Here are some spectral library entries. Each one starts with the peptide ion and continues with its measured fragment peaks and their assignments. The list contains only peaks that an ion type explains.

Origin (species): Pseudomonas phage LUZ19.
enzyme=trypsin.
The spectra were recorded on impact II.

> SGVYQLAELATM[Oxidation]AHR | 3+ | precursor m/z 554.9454
244.125,50% b3
312.177,39% y2
314.167,29% internal LAE
343.161,31% y6-NH3++
383.211,32% y3
405.214,29% internal YQL
408.213,37% y7++
508.252,33% y9++
532.794,24% y10-CH4SO++
564.792,69% y10++
619.819,24% y11-H2O++
620.312,56% y11-NH3++
628.824,48% y11++
630.315,23% b6-H2O
631.296,98% y5
702.333,100% y6
710.353,83% y12++
815.418,65% y7
944.457,44% y8
1015.496,57% y9
1128.576,26% y10
P(correct): 99%

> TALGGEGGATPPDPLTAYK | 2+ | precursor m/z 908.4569
268.162,3% b3-H2O
286.173,4% b3
287.131,7% internal GGAT
310.137,11% internal PPD
310.172,8% y2
343.194,3% b4
357.173,6% internal LGGE
372.221,3% a5
381.210,14% y3
400.217,4% b5
482.257,10% y4
501.267,8% y9++
511.248,5% b6-H2O
520.273,9% internal PPDPL
529.258,6% b6
546.289,4% internal PLTAY
568.271,4% b7-H2O
615.306,3% a8
621.323,5% internal PPDPLT
625.292,8% b8-H2O
643.300,6% b8
686.346,3% a9
692.395,53% y6
696.330,6% b9-H2O
714.339,5% b9
797.379,5% b10-H2O
807.421,4% y7
815.389,4% b10
904.476,12% y8
983.518,6% y9-H2O
1001.528,100% y9
1102.575,16% y10
1173.607,4% y11
1230.638,4% y12
1287.657,10% y13
1530.743,3% y16
P(correct): 99%